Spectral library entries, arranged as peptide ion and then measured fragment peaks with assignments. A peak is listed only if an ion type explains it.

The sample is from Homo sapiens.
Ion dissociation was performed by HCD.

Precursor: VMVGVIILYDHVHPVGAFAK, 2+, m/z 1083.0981
- 110.071 30 <Imm-H>
- 120.081 100 <Imm-F>
- 129.102 47 <y(1)-H2O>
- 130.086 22 <y(1)-NH3>
- 136.075 33 <Imm-Y>
- 147.112 33 <y(1)>
- 201.123 9 <y(2)-NH3>
- 203.120 24 <a(2)>
- 231.115 37 <b(2)>
- 256.164 30 <int VGV>
- 270.180 10 <int GVI>
- 276.134 12 <int GAF>
- 387.205 43 <b(4)>
- 458.276 23 <a(5)>
- 486.274 33 <b(5)>
- 493.273 13 <y(5)>
- 599.357 26 <b(6)>
- 689.393 83 <y(7)>
- 826.454 29 <y(8)>
- 1062.573 38 <y(10)>
- 1177.612 11 <y(11)>
- 1340.663 29 <y(12)>
- 1453.737 47 <y(13)>
- 1566.820 23 <y(14)>
- 1567.823 30 <y(14) M+1>
Posterior probability: 99%

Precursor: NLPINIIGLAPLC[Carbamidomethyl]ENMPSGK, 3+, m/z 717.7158
- 129.102 10 <y(1)-H2O>
- 133.043 11 <Imm-C(cam)>
- 141.102 9 <int AP-CO>
- 143.118 5 <int IG-CO>
- 147.113 5 <y(1)>
- 169.098 6 <int AP>
- 171.113 7 <int IG>
- 183.149 46 <int LP-CO>
- 200.139 100 <a(2)>
- 204.134 12 <y(2)>
- 211.144 27 <int LP>
- 228.134 30 <b(2)>
- 246.127 6 <int LC[Carbamidomethyl]-CO>
- 274.122 7 <int LC[Carbamidomethyl]>
- 290.081 7 <int C[Carbamidomethyl]E>
- 291.166 12 <y(3)>
- 325.187 59 <b(3)>
- 341.219 5 <int INI>
- 370.208 10 <y(4)-H2O>
- 371.174 11 <int PLC[Carbamidomethyl]>
- 388.219 64 <y(4)>
- 398.240 5 <int NIIG>
- 404.123 16 <int C[Carbamidomethyl]EN>
- 410.277 14 <a(4)>
- 421.246 4 <b(4)-NH3>
- 438.272 33 <b(4)>
- 500.218 7 <int PLC[Carbamidomethyl]E>
- 519.260 9 <y(5)>
- 551.355 8 <int PINII>
- 552.309 5 <b(5)>
- 566.760 14 <y(10)^2>
- 608.378 15 <int PINIIG>
- 614.257 9 <int PLC[Carbamidomethyl]EN>
- 633.304 10 <y(6)>
- 648.368 6 <b(6)-NH3>
- 665.398 13 <b(6)>
- 745.301 13 <int PLC[Carbamidomethyl]ENM>
- 762.343 11 <y(7)>
- 818.480 7 <b(8)-NH3>
- 835.503 8 <b(8)>
- 922.374 28 <y(8)>
- 1035.461 10 <y(9)>
- 1132.513 27 <y(10)>
- 1203.549 4 <y(11)>
Posterior probability: 99%